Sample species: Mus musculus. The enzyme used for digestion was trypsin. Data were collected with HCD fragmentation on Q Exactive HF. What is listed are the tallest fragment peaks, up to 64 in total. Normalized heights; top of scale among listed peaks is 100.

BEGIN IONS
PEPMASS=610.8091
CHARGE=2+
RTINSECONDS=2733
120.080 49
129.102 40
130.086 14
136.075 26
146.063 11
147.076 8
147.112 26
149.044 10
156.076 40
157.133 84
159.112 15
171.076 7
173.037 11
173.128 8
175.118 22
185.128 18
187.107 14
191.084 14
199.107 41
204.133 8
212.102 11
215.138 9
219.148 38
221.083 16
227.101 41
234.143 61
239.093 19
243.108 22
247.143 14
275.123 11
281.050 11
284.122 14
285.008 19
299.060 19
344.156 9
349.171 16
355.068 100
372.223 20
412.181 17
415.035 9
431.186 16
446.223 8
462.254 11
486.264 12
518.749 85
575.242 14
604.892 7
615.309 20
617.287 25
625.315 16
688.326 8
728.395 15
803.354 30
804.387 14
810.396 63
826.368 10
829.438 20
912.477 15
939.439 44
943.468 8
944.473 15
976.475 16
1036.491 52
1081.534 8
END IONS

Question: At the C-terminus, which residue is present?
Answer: Lysine, written K.

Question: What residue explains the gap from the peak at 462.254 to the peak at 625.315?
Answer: The observed gap, 163.061, agrees with the residue mass of tyrosine (Y), 163.063.

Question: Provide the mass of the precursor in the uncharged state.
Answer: (m/z − 1.00728) × 2 = 1219.604 Da.

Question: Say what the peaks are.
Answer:
147.112 → y1+
234.143 → y2+
349.171 → y3+
462.254 → y4+
625.315 → y5+
810.396 → y7+
939.439 → y8+
1036.491 → y9+
518.749 → y9++
185.128 → b2+
129.102 → y1-H2O+
130.086 → y1-NH3+
157.133 → a2+
284.122 → int. PEG
412.181 → int. PEGQ
575.242 → int. PEGQY
688.326 → int. PEGQYI
136.075 → immonium Y

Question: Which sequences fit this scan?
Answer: AIPEGQYIDSK
Confidence in the match: 99%

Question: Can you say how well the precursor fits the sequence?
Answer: The mass error is -3.9 ppm, as the calculated m/z is 610.8115.